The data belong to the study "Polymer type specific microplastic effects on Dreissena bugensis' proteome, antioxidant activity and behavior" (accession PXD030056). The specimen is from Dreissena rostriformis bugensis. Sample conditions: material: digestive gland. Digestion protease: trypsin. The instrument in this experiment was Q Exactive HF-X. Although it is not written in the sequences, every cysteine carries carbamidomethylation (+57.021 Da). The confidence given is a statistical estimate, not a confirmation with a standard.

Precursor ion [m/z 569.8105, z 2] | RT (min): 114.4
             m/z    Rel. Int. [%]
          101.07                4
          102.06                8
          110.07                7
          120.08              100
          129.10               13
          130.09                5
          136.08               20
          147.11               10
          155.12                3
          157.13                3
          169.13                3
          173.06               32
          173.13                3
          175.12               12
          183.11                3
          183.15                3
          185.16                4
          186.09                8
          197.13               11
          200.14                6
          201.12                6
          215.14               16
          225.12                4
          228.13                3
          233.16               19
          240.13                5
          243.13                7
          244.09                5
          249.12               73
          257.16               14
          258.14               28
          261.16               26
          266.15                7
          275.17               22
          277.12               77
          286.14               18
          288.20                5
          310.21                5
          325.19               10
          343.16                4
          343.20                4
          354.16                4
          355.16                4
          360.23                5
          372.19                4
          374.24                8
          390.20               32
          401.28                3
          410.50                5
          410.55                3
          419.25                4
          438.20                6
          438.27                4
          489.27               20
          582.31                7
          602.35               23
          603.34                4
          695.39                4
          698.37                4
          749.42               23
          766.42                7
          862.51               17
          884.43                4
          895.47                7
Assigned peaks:
  147.11 y1 +K
  275.17 y2 +Q
  489.27 y4 +VD
  602.35 y5 +L
  862.51 y7 +IF
  277.12 b2 +FE
  390.20 b3 +I
  749.42 b6 +FLV
  129.10 y1-18
  130.09 y1-17
  257.16 y2-18
  258.14 y2-17
  372.19 b3-18
  249.12 a2
  215.14 internal EI-28
  225.12 internal EI-18
  233.16 internal IF-28
  243.13 internal EI
  244.09 internal DQ
  261.16 internal IF
  343.16 internal VDQ
  360.23 internal FLV
  374.24 internal IFL
  101.07 imm. Q
  102.06 imm. E
  120.08 imm. F
Proposed peptide: FEIFLVDQK
ID confidence: very strong, 99%
Monoisotopic mass: 1137.6070 Da
Precursor mass error: -0.5 ppm
Bond coverage: 7 of 8
Measured neutral mass: 1137.606 Da